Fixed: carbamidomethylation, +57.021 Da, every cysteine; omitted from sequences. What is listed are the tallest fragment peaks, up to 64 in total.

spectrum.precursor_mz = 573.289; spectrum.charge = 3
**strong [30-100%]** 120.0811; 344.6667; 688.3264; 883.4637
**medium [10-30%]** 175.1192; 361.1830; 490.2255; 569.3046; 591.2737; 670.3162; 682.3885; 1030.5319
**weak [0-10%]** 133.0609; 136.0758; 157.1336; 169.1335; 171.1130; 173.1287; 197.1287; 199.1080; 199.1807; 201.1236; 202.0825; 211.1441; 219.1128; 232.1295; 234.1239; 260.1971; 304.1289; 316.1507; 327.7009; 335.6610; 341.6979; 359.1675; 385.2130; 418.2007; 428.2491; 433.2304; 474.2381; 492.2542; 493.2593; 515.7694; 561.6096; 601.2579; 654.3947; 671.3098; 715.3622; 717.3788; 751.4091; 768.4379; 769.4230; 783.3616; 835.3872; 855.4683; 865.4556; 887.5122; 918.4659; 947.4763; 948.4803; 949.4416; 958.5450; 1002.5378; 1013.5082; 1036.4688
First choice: N[Deamidated]SRPLLSNFPTEGER
Confidence in the match: 90%
Chemical formula: C73H116N22O26
Monoisotopic mass: 1716.8431 Da
Backbone bonds with an ion: 10 of 14
Protein's organism: Synechocystis sp.
Measured neutral mass: 1716.845 Da
Identified fragments:
* 120.0811 = imm(F)
* 171.1130 = internal PT-CO
* 173.1287 = internal LS-CO
* 175.1192 = y1+
* 199.1080 = internal PT
* 201.1236 = internal LS
* 202.0825 = internal SN
* 211.1441 = internal PL
* 335.6610 = y6-H2O++
* 341.6979 = b6++
* 344.6667 = y6++
* 359.1675 = b3+
* 361.1830 = y3+
* 385.2130 = b7++
* 418.2007 = y7++
* 428.2491 = internal LLSN
* 433.2304 = b8-H2O++
* 490.2255 = y4+
* 515.7694 = b9++
* 569.3046 = b5+
* 591.2737 = y5+
* 654.3947 = a6+
* 670.3162 = y6-H2O+
* 682.3885 = b6+
* 688.3264 = y6+
* 751.4091 = b7-H2O+
* 769.4230 = b7+
* 835.3872 = y7+
* 855.4683 = a8+
* 865.4556 = b8-H2O+
* 883.4637 = b8+
* 949.4416 = y8+
* 1002.5378 = a9+
* 1013.5082 = b9-NH3+
* 1030.5319 = b9+
* 1036.4688 = y9+

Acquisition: Organism: Synechocystis sp. PCC 6803 substr. GT-I. The digesting enzyme was trypsin. Instrument: Q Exactive HF, HCD.